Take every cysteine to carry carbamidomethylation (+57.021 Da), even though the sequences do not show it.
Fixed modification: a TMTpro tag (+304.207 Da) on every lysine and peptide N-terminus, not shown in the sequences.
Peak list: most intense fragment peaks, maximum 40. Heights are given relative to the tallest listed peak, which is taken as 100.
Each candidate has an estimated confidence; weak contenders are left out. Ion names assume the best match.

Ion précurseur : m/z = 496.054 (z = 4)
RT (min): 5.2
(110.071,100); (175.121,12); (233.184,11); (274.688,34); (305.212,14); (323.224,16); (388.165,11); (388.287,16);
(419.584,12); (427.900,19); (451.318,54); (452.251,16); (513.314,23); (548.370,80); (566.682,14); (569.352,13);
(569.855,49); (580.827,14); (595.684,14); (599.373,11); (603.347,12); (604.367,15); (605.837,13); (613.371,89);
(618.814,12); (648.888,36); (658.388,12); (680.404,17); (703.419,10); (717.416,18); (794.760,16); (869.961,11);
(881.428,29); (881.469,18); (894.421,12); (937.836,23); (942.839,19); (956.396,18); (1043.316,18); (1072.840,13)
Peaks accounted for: 451.318 = y1, 548.370 = y2, 274.688 = y2++, 513.314 = b6++, 569.855 = b7++, 613.371 = b8++, 648.888 = b9++, 717.416 = b10++, 703.419 = y10-H2O++, 604.367 = b8-H2O++, 110.071 = imm H, 305.212 = tag ion
Proposed peptides:
1) RPLPWALSAHPK [near certain]
Modifications: only the fixed ones | Elemental formula: C81[13C]14H151N21[15N]4O20 | Matched intensity: 55% | Bond coverage: 6 of 11 | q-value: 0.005 | From protein: Methylenetetrahydrofolate reductase (NADPH) (MTHFR, P42898)

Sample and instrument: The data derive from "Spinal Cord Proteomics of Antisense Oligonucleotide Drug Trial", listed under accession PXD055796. The sample was prepared from Homo sapiens. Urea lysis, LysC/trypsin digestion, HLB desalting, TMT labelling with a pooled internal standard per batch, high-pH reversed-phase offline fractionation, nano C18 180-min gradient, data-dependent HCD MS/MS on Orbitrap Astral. Enzymatic digestion was performed using trypsin. Instrument = Orbitrap Astral; fragmentation = HCD.